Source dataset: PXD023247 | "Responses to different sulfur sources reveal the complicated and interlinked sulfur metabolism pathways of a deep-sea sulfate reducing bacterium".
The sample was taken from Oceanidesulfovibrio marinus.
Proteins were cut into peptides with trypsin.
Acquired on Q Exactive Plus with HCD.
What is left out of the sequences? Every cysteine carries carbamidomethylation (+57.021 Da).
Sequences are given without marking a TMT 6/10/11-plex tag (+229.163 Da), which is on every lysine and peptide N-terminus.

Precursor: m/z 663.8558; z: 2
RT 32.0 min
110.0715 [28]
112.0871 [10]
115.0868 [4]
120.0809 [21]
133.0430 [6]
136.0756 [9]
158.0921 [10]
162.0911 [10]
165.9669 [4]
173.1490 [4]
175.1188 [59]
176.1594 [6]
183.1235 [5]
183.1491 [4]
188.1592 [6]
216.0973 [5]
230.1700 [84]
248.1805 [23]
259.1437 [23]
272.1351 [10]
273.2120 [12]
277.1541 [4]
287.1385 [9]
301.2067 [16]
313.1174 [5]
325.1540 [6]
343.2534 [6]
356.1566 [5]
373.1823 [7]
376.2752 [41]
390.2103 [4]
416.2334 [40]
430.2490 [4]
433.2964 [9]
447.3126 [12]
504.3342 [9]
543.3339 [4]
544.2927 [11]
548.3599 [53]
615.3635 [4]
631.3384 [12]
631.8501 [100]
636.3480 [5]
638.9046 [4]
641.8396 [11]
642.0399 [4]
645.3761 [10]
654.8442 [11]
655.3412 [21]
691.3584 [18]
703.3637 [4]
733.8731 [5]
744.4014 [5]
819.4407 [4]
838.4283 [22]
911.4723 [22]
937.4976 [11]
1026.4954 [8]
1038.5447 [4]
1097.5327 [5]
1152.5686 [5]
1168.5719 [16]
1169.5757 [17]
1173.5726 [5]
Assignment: ADQFFVTNR
Match confidence: high, 99%
PTMs: only the fixed ones; Molecular formula: C57[13C]4H92N15[15N]O17; Calculated mass: 1325.6931 Da; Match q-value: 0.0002; Protein match: Small ribosomal subunit protein uS2 (rpsB, A0A6P1ZKW0); Taxon: Oceanidesulfovibrio marinus
What each peak is:
- y1, 175.1188
- y3, 390.2103
- y5, 636.3480
- y7, 911.4723
- y8, 1026.4954
- b1, 301.2067
- b2, 416.2334
- b3, 544.2927
- b4, 691.3584
- b5, 838.4283
- b6, 937.4976
- b7, 1038.5447
- y1-NH3, 158.0921
- y2-NH3, 272.1351
- y3-NH3, 373.1823
- a1, 273.2120
- p-H2O(2+), 654.8442
- p-NH3(2+), 655.3412
- immonium R-NH3, 112.0871
- immonium F, 120.0809
- cleaved tag, 230.1700